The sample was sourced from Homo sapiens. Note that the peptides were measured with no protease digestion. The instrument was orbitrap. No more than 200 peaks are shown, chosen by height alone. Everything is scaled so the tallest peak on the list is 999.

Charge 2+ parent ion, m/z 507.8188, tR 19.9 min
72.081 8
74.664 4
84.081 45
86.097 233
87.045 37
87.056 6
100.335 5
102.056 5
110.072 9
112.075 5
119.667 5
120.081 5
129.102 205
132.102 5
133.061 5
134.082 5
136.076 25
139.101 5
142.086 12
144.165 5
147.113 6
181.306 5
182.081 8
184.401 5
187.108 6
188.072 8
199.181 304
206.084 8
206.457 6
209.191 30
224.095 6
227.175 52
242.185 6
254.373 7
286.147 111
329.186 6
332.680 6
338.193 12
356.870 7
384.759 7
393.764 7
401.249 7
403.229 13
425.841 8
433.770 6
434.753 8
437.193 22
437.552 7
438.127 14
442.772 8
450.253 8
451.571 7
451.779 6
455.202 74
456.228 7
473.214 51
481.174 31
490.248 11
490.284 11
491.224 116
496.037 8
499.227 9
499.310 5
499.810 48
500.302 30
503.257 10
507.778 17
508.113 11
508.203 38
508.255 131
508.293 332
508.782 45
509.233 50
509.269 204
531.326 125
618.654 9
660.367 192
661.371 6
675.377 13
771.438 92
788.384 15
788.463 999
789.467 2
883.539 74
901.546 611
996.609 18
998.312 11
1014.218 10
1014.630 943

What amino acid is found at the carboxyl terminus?
L/I, that is, leucine or isoleucine.

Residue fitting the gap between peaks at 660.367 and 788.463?
A gap of 128.096 fits lysine (K), residue mass 128.095.

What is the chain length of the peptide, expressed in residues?
It contains 8 residues.

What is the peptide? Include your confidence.
1. IIKEKRDL (0.99)

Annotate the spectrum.
84.081 is K-NH3 immonium | 86.097 is L/I immonium | 102.056 is E immonium | 132.102 is y1 | 199.181 is a2 | 227.175 is b2 | 242.185 is internal-IK | 384.759 is b6^2 | 403.229 is y3 | 499.310 is p-NH3^2 | 531.326 is y4 | 660.367 is y5 | 661.371 is y5 isotope | 771.438 is y6-NH3 | 788.463 is y6 | 789.467 is y6 isotope | 883.539 is b7 | 901.546 is y7 | 1014.630 is p

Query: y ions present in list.
y1, y3, y4, y5, y6 and y7.

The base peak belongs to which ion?
The peak at m/z 788.463 is assigned to y6, which represents the last 6 residues (KEKRDL), charge 1+.

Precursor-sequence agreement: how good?
Error in ppm: -0.3 (calculated m/z 507.8189).